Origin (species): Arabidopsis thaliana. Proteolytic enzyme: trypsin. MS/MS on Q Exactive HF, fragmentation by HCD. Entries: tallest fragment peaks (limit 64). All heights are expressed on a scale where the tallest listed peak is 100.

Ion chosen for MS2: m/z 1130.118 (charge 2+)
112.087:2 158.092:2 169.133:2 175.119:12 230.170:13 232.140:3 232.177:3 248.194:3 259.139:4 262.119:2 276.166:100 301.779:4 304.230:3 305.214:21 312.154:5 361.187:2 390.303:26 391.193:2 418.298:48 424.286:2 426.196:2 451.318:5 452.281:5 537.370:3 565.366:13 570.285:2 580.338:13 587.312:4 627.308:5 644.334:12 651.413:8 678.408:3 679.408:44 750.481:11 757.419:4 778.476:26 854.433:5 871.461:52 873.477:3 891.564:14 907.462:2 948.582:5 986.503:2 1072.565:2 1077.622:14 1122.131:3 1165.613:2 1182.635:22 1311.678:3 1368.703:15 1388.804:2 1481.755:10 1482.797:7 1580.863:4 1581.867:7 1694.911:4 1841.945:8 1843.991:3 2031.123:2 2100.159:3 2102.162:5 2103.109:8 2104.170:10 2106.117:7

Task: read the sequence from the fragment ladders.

Since the precursor at m/z 1130.118 has charge 2+, its neutral mass is 2258.221 Da.

With water plus a proton (19.018) as the starting point, the y ladder from the C-terminus reads:
y1 175.119: +156.101 = R
y2 276.166: +101.047 = T
y3 391.193: +115.027 = D
y5 587.312: +196.119 = maybe P + V; order not shown
y6 644.334: +57.022 = G
y7 757.419: +113.085 = L/I
y8 871.461: +114.042 = N
y? 1481.755: +610.294 = residues not identified by this step
y? 1841.945: +360.190 = residues not identified by this step
Subtract the last y ion from the whole peptide (MH+): 417.28 = L/I with the terminal +304.21

b-ion ladder, read starting at the N-terminus, from a single proton (1.007):
b1 418.298: +417.291 = L/I with the terminal +304.21
b2 565.366: +147.068 = F
b3 679.408: +114.042 = N
b4 778.476: +99.068 = V
b5 891.564: +113.088 = L/I
b6 948.582: +57.018 = G
b7 1077.622: +129.040 = E

From b 1077.622, y 871.461 and the neutral mass: 311.15 = residues not identified by this step

Sequence with mass gaps: [TMTpro]-LFNVLGE<gap 311.15>NLG<gap 196.119>DTR. Each L may be isoleucine.

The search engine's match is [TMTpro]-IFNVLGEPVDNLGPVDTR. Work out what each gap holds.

PVD weighs 311.148, for the gap of 311.15.
PV weighs 196.121, for the gap of 196.119.
Total: 2258.223 Da calculated, 2258.221 Da from the precursor.

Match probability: 99%
Annotation: 112.09 is R-NH3 immonium; 158.09 is y1-NH3; 175.12 is y1; 259.14 is y2-NH3; 262.12 is internal FN; 276.17 is y2; 305.21 is tag ion; 312.15 is internal PVD; 361.19 is internal FNV; 390.30 is a1; 391.19 is y3; 418.30 is b1; 426.20 is internal PVDN; 537.37 is a2; 565.37 is b2; 570.29 is y5-NH3; 587.31 is y5; 627.31 is y6-NH3; 644.33 is y6; 651.41 is a3; 679.41 is b3; 750.48 is a4; 757.42 is y7; 778.48 is b4; 854.43 is y8-NH3; 871.46 is y8; 891.56 is b5; 948.58 is b6; 1077.62 is b7; 1481.76 is y14; 1841.95 is y17